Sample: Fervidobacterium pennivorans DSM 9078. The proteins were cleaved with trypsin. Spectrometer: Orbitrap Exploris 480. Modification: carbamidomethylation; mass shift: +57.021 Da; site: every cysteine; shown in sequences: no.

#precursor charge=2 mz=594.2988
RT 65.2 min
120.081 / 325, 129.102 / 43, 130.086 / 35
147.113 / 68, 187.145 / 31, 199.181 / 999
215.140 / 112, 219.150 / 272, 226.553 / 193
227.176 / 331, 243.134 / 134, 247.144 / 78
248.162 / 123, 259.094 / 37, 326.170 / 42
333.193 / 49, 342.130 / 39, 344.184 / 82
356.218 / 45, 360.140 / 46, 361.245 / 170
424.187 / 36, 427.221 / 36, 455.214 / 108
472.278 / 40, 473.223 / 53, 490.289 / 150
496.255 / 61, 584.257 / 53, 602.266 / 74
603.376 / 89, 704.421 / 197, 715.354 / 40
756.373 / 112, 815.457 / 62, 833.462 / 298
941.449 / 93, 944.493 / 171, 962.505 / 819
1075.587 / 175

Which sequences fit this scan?
FVANPYYWK
Match confidence: high, 99%

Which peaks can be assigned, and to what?
120.081 [immonium F]; 129.102 [y1-H2O]; 130.086 [y1-NH3]; 147.113 [y1]; 219.150 [a2]; 247.144 [b2]; 333.193 [y2]; 496.255 [y3]; 756.373 [y5]; 941.449 [y7]
Likely interfering peptide: LLEETLELTK (2+, m/z 594.84): 227.176 [b2]; 248.162 [y2]; 356.218 [b3]; 361.245 [y3]; 490.289 [y4]; 603.376 [y5]; 704.421 [y6]; 833.462 [y7]; 962.505 [y8]; 1075.587 [y9]